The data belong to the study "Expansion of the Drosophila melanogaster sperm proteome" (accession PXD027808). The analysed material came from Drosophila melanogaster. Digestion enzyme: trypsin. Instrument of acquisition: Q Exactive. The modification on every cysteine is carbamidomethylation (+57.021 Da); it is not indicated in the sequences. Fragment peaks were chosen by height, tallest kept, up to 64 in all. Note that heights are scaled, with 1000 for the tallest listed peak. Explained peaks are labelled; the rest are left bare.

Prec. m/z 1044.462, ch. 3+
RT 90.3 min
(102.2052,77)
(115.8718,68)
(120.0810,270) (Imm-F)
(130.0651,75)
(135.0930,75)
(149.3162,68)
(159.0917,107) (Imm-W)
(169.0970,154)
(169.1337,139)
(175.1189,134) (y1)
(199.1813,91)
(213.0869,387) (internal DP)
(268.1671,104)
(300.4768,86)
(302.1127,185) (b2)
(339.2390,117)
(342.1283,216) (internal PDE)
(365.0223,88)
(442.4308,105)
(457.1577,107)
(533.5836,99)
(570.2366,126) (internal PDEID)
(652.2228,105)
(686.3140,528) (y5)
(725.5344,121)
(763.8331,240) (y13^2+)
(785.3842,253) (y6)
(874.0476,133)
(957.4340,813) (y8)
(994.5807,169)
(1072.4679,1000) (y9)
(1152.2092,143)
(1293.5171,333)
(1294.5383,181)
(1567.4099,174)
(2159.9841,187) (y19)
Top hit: WDLWM[Oxidation]HSQVGSFDPDEIDGDVSNFYR
Chance of being right: 90%
Could also be: nothing close
Modified residues: oxidation on M5
Explained intensity: 61%
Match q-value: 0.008
Source protein: Dynein axonemal heavy chain 7 (Dhc36C, A0A6H2EJG3)
Position in protein: 769-794
Protein's organism: Drosophila melanogaster
Observed mass: 3130.364 Da